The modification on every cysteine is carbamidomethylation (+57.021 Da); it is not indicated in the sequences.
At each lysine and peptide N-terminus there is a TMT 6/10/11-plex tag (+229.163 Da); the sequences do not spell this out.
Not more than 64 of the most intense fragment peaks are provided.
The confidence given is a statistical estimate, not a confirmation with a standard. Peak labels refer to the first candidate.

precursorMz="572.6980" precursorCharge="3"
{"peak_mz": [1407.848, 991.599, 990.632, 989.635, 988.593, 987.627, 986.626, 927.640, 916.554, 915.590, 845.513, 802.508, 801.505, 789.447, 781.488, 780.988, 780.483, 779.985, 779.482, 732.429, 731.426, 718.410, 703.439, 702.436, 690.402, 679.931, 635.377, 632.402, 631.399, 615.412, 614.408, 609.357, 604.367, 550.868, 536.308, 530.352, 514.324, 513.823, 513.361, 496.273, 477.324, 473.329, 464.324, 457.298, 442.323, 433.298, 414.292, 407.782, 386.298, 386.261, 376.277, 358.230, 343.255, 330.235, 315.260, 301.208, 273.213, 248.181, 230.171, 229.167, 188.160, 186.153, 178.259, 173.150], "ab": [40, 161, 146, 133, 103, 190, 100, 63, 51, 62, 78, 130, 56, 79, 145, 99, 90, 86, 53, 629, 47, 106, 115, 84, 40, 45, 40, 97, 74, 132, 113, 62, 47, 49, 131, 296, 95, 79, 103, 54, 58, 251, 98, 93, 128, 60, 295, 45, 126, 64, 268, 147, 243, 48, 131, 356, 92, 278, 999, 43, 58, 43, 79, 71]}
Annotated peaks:
- 376.277: y1
- 473.329: y2
- 927.640: y4
- 464.324: y4^2
- 679.931: y8^2
- 358.230: b1
- 457.298: b2
- 604.367: b3
- 718.410: b4
- 789.447: b5
- 330.235: a1
- 230.171: intact tag
Best match: QVFNAPKPK, 90%
PTMs: only the fixed ones
Molecular formula: C72[13C]12H137N16[15N]3O18
Share of listed intensity explained: 27%
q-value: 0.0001
From protein: Probable RNA/DNA demethylase ALKBH6 (Alkbh6, A0A8C2MYW3)
Protein positions: 41-49
Neutral mass: 1715.072 Da

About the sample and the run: The biological material was derived from Cricetulus griseus. The sample: tmt channels: CHO-K1-IgG cells, CHL-YN-IgG cells, lung tissue (triplicates); fraction: 24. Protease: trypsin. Precursors were fragmented using HCD; instrument: Orbitrap Fusion Lumos.